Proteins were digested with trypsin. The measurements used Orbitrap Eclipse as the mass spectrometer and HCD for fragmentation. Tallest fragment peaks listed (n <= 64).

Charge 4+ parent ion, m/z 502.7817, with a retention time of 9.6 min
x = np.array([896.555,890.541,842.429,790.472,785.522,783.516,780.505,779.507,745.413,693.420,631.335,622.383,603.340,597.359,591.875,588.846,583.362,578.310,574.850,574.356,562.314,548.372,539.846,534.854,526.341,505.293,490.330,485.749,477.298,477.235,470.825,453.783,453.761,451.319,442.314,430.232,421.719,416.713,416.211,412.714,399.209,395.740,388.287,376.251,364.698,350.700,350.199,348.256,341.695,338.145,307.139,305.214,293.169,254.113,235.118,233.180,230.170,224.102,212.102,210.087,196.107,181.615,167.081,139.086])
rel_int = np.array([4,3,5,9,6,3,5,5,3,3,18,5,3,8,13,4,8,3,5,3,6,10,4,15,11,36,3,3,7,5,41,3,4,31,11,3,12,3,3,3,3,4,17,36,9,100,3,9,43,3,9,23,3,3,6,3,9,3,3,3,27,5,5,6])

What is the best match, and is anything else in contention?
[+304.2071]-AEGS[+79.9663]PNQGK[+304.2071]K[+304.2071]
Conf.: 0.99

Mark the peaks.
y3^2+ 470.825; b2 505.293; b1 376.251; y1 451.319; whole tag 305.214; b4-H3PO4 631.335; y4^2+ 534.854; y5^2+ 591.875; y2^2+ 442.314; y4-NH3^2+ 526.341; a1 348.256; y5-NH3^2+ 583.362; a2 477.298; b3 562.314; b6-H3PO4 842.429